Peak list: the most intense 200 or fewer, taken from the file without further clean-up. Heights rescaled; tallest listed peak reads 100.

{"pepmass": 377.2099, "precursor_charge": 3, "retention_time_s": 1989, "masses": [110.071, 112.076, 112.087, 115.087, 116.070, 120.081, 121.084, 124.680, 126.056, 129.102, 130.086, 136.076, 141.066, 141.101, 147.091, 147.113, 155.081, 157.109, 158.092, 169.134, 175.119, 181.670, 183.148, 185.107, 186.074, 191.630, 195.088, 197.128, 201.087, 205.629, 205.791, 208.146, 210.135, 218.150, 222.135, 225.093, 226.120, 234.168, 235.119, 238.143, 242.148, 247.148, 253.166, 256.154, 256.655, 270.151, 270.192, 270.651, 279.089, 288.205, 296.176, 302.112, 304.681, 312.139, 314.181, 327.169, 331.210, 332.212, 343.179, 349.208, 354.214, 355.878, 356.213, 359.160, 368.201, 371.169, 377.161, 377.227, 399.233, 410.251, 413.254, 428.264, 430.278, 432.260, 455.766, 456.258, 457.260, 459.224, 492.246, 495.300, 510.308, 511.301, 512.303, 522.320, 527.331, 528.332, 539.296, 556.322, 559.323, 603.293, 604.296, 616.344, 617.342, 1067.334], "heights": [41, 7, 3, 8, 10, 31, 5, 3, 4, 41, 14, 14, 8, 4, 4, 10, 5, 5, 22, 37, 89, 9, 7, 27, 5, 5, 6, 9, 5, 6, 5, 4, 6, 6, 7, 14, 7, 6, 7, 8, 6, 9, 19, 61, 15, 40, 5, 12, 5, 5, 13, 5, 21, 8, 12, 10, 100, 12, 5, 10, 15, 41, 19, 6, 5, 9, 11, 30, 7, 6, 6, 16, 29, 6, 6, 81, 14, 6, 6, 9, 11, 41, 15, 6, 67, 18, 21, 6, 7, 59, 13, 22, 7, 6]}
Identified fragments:
175.119  y1
331.210  y3
430.278  y4
527.331  y5
270.192  b2
399.233  b3
456.258  b4
603.293  b5
157.109  y1-H2O
158.092  y1-NH3
314.181  y3-NH3
413.254  y4-NH3
510.308  y5-NH3
253.166  b2-NH3
539.296  b5-CH4SO
428.264  a4
355.878  parent-CH4SO+++
112.087  imm(R-NH3)
332.212  y3 M+1
356.213  parent-CH4SO+++ M+1
457.260  b4 M+1
528.332  y5 M+1
604.296  b5 M+1
Candidate peptides:
1) LREGM(+15.99)PVGVR: 99%
Modifications: oxidation on M5
Molecular formula: C47H84N16O14S
Monoisotopic mass: 1128.6074 Da
Cleavages seen: 7 of 9
From protein: Large ribosomal subunit protein uL5 (rplE, P9WH83)
Position in protein: 86-95
Organism: Mycobacterium tuberculosis
Observed mass: 1128.608 Da
Residues whose order the peaks leave open: L1-R2, G8-V9

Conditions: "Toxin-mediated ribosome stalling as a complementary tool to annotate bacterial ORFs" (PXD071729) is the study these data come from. Species of origin: Mycobacterium tuberculosis H37Rv. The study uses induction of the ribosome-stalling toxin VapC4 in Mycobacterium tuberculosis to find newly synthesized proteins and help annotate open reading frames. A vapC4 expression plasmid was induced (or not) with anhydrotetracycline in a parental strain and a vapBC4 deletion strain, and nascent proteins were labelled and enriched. Proteins were cut into peptides with trypsin. Note that the instrument was Orbitrap Eclipse.